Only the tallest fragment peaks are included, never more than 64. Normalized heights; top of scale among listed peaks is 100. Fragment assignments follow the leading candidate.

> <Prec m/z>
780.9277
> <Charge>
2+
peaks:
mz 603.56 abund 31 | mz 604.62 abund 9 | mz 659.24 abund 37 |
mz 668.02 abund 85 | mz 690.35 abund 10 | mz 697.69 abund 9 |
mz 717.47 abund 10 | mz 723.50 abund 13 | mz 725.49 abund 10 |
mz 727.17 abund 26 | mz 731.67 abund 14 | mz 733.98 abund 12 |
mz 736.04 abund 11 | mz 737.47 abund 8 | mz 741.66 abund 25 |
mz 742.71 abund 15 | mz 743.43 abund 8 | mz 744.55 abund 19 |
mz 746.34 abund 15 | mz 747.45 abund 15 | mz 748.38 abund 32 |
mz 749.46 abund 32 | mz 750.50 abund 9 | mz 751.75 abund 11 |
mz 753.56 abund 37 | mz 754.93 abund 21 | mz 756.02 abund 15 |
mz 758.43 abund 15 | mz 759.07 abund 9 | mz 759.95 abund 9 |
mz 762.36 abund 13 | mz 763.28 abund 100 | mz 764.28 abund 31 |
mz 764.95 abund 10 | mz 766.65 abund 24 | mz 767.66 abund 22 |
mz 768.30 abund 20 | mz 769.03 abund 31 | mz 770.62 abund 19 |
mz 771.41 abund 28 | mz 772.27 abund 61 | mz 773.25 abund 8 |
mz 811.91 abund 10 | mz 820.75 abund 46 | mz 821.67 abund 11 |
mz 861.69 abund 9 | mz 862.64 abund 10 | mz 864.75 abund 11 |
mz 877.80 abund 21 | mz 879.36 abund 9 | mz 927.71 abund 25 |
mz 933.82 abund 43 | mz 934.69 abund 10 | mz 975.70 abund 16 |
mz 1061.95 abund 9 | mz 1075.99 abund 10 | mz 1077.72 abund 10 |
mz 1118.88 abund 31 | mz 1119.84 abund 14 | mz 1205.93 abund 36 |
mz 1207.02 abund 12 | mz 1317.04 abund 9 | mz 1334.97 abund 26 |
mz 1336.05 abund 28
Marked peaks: y11²⁺ 603.56 | y5 604.62 | y12²⁺ 668.02 | b7 741.66 | b7 iso1 742.71 | p-H2O²⁺ 772.27 | y7 820.75 | y7 iso1 821.67 | y8 933.82 | y8 iso1 934.69 | y9 1061.95 | y10 1118.88 | y10 iso1 1119.84 | y11 1205.93 | y11 iso1 1207.02 | y12 1334.97
Call: LIESGQISEETVKK - 0.99
Modified residues: none
Molecular formula: C67H117N17O25
Backbone bonds with an ion: 7 of 13
Observed mass: 1559.841 Da

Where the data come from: The sample originates from Selaginella moellendorffii. The sample: run type: fraction series; material: green tissue; extract: native protein extract, size exclusion chromatography; fraction: SEC fraction 06. The sample was digested using trypsin. MS used: Orbitrap Fusion Lumos. Fragments were measured at unit resolution, so match them within 0.5 m/z.